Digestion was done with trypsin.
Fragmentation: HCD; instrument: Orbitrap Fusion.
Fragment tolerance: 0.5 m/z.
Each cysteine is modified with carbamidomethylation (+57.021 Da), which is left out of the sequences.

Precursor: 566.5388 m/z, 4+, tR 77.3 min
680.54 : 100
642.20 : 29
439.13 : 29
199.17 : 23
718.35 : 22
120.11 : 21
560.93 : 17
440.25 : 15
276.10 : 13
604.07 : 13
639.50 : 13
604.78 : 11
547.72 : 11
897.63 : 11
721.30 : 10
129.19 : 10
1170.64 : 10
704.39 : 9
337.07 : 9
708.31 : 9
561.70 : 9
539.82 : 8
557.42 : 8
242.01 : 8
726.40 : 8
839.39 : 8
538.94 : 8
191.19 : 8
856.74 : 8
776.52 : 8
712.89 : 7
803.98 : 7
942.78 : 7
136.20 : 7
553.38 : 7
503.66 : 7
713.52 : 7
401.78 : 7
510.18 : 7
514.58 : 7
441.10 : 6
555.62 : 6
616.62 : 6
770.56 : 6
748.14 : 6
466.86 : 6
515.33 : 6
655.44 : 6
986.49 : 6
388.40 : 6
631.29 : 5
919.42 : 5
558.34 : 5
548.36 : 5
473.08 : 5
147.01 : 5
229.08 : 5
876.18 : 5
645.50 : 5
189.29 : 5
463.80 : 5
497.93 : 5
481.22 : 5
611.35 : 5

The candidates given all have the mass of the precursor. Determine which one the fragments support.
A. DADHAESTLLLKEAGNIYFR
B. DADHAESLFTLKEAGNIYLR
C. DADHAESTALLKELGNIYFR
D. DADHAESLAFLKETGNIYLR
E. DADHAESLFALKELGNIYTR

E, sequence DADHAESLFALKELGNIYTR.

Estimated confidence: 0.99
Assignments:
  120.11 immonium F
  136.20 immonium Y
  276.10 y2
  439.13 b4 or y3
  510.18 b5
  547.72 y9++
  604.07 y10++
  639.50 y11++
  704.39 y12-NH3++ or y12-H2O++
  708.31 b7-H2O
  712.89 y12++
  726.40 b7
  839.39 b8
  856.74 b16++
  986.49 b9
  1170.64 b11